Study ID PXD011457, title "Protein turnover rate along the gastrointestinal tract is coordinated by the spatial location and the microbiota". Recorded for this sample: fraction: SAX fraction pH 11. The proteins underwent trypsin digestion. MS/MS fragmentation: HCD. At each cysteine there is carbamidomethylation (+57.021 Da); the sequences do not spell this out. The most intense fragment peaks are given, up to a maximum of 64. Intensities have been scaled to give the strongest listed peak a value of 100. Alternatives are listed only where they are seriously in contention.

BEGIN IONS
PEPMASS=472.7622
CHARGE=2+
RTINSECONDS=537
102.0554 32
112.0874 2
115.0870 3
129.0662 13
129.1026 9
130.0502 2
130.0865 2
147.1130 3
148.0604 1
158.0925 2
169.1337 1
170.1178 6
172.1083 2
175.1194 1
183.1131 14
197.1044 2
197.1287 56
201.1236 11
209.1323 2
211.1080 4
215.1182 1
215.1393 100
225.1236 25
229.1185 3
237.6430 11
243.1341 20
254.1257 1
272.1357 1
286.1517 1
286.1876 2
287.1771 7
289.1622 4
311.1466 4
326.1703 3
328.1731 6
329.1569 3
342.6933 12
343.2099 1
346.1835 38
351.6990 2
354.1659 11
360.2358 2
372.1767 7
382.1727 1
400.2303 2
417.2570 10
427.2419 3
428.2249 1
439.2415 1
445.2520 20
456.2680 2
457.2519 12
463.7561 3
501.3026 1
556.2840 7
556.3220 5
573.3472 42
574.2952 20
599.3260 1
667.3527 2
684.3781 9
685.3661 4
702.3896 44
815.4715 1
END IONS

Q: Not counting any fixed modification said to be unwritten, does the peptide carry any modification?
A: No.

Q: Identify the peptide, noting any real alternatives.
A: EIEVGGGRK
Certainty: 99%

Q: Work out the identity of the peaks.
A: a1 (102.0554), imm R-NH3 (112.0874), y1-H2O (129.1026), y1-NH3 (130.0865), y1 (147.1130), int. EV-CO (201.1236), y4^2 (209.1323), int. EV-H2O (211.1080), a2 (215.1393), b2-H2O (225.1236), int. EV (229.1185), y5^2 (237.6430), b2 (243.1341), y2-NH3 (286.1876), y6^2 (287.1771), int. GGGR (328.1731), y7-H2O^2 (342.6933), y3-NH3 (343.2099), y7^2 (351.6990), b3-H2O (354.1659), y3 (360.2358), b3 (372.1767), y4-NH3 (400.2303), y4 (417.2570), y5-NH3 (457.2519), parent-H2O^2 (463.7561), y6-NH3 (556.3220), y6 (573.3472), y7-H2O (684.3781), y7-NH3 (685.3661), y7 (702.3896), y8 (815.4715)

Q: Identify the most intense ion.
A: m/z 215.1393 corresponds to a2, i.e. the first 2 residues (EI), charge 1+, minus CO.

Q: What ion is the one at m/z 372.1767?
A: That's b3 at m/z 372.1767, in other words the first 3 residues (EIE), charge 1+.

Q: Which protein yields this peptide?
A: Small ribosomal subunit protein eS7 (Rps7, P62082), residues 50 to 58.